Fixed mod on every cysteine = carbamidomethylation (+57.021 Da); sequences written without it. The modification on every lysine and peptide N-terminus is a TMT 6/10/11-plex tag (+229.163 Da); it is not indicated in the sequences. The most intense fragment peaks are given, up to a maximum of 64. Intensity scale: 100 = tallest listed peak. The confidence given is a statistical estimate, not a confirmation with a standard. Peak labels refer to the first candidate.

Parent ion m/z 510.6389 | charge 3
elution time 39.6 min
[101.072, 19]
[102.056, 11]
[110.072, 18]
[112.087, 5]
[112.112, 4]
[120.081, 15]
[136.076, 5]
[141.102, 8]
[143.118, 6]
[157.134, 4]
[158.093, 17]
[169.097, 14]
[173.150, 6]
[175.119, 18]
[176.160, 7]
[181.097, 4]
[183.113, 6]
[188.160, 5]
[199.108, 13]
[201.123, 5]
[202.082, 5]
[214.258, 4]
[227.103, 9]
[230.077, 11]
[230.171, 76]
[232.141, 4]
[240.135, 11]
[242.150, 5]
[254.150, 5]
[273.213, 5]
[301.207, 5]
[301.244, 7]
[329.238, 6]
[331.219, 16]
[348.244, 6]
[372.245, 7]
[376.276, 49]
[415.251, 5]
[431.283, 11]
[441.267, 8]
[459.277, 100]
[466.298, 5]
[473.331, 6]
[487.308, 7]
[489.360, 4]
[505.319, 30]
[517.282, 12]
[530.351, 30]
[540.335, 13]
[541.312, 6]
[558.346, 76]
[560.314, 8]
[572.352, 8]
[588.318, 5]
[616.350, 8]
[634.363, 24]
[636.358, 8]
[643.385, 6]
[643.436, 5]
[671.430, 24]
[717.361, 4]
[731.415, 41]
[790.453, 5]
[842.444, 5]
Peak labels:
ion	m/z
imm Q	101.072
imm E	102.056
int(PE-CO)	199.108
int(PE)	227.103
intact tag	230.171
int(LQ)	242.150
b1+	331.219
y1+	376.276
a2+	431.283
b2-H2O+	441.267
b2+	459.277
y2-H2O+	487.308
y2+	505.319
a3+	530.351
b3-H2O+	540.335
b3+	558.346
y3-H2O+	616.350
y3+	634.363
a4+	643.436
b4+	671.430
y4+	731.415
y5-NH3+	842.444
Top hit: TQVLQPEEK - 99%
Monoisotopic mass: 1528.8867 Da | Matched intensity: 66% | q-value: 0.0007 | From protein: Mitochondrial inner membrane m-AAA protease component AFG3L2 (Afg3l2, Q8JZQ2) | Position in protein: 559-567 | Species: Mus musculus | Precursor neutral mass: 1528.895 Da | Order taken from the database: none

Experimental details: Sample origin: Mus musculus. Sample conditions: material: skeletal muscle. The enzyme used for digestion was trypsin. These spectra were measured on Q Exactive HF.